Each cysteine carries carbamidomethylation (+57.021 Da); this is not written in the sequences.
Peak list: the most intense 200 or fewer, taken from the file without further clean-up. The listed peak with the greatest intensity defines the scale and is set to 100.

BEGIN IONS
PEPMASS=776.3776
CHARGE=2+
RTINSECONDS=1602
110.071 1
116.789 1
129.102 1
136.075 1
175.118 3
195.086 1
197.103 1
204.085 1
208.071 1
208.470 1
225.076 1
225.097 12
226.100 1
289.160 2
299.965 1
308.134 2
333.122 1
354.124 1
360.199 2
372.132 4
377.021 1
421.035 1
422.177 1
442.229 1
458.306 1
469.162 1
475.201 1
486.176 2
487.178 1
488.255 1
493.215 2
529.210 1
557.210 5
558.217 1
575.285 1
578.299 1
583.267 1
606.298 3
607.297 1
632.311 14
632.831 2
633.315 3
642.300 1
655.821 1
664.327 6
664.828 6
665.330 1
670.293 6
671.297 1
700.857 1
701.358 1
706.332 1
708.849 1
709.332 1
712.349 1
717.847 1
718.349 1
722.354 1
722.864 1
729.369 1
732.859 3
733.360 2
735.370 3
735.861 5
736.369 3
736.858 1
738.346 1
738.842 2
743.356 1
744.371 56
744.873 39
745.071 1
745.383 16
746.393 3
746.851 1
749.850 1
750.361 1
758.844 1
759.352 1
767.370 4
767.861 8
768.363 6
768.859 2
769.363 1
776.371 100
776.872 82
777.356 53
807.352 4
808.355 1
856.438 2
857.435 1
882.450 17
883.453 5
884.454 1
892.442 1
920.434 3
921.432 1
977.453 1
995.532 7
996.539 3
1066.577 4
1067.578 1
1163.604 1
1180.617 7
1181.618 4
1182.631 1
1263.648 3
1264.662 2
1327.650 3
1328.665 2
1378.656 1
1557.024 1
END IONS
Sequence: SHM[Oxidation]NALHLGSQANR (99%)
Modifications: oxidation on M3
Elemental formula: C62H102N24O21S
Error: +2.2 ppm
Backbone bonds with an ion: 13 of 13
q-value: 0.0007
Protein match: Glucose-6-phosphate 1-dehydrogenase (G6PD, P11413)
Protein positions: 123-136
Taxon: Homo sapiens
Measured neutral mass: 1550.741 Da
Fragment assignments:
175.118  y1
289.160  y2
360.199  y3
488.255  y4
575.285  y5
632.311  y6
882.450  y8
995.532  y9
1066.577  y10
1180.617  y11
1327.650  y12
664.327  y12 2+
732.859  y13 2+
225.097  b2
372.132  b3
486.176  b4
557.210  b5
670.293  b6
807.352  b7
920.434  b8
977.453  b9
1263.648  y12-CH4SO
655.821  y12-NH3 2+
700.857  y13-CH4SO 2+
308.134  b3-CH4SO
354.124  b3-H2O
422.177  b4-CH4SO
493.215  b5-CH4SO
606.298  b6-CH4SO
743.356  b7-CH4SO
856.438  b8-CH4SO
197.103  a2
642.300  a6
892.442  a8
744.371  p-CH4SO 2+
767.370  p-H2O 2+
767.861  p-NH3 2+
776.371  p 2+
333.122  int(M[Oxidation]NA)
110.071  imm H
226.100  b2 M+1
487.178  b4 M+1
558.217  b5 M+1
607.297  b6-CH4SO M+1
633.315  y6 M+1
664.828  y12 2+ M+1
665.330  y12 2+ M+2
671.297  b6 M+1
701.358  y13-CH4SO 2+ M+1
733.360  y13 2+ M+1
744.873  p-CH4SO 2+ M+1
768.363  p-NH3 2+ M+1
768.859  p-NH3 2+ M+2
769.363  p-NH3 2+ M+3
776.872  p 2+ M+1
808.355  b7 M+1
857.435  b8-CH4SO M+1
883.453  y8 M+1
884.454  y8 M+2
921.432  b8 M+1
996.539  y9 M+1
1067.578  y10 M+1
1181.618  y11 M+1
1182.631  y11 M+2
1264.662  y12-CH4SO M+1

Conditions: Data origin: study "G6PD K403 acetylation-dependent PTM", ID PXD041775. Sampled organism(s): Homo sapiens. Conditions of this sample: strain: HEK293T; material: immunoprecipitated Flag-tagged G6PD (gel band); extract: anti-Flag immunoprecipitation, in-gel tryptic digest. The protein sample was treated with trypsin for digestion. Mass spectrometer: Q Exactive. Fragmentation method: HCD.